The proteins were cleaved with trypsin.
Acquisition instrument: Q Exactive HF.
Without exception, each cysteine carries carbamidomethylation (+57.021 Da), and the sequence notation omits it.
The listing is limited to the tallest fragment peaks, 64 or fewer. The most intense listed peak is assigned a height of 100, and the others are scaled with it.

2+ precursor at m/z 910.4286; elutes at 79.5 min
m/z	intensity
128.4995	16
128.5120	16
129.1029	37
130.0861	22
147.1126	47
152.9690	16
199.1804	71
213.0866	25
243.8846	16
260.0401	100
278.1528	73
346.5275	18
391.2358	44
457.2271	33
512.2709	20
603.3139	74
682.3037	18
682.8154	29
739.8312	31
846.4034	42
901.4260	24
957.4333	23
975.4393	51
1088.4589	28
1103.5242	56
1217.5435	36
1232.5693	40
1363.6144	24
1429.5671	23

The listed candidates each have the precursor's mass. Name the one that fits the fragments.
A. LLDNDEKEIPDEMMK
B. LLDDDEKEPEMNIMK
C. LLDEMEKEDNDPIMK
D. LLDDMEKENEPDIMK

Choice D (LLDDMEKENEPDIMK). Number of matched b and y ions: 5 for A, 7 for B, 6 for C and 13 for D.

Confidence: 0.99
Fragment matches: 129.10 = y1-H2O | 130.09 = y1-NH3 | 147.11 = y1 | 199.18 = a2 | 213.09 = PD internal | 278.15 = y2 | 391.24 = y3 | 457.23 = b4 | 603.31 = y5 | 682.30 = y11(2+) | 739.83 = y12(2+) | 846.40 = y7 | 901.43 = precursor-H2O(2+) | 957.43 = b8-NH3 | 975.44 = y8 | 1103.52 = y9 | 1217.54 = b10 | 1232.57 = y10 | 1363.61 = y11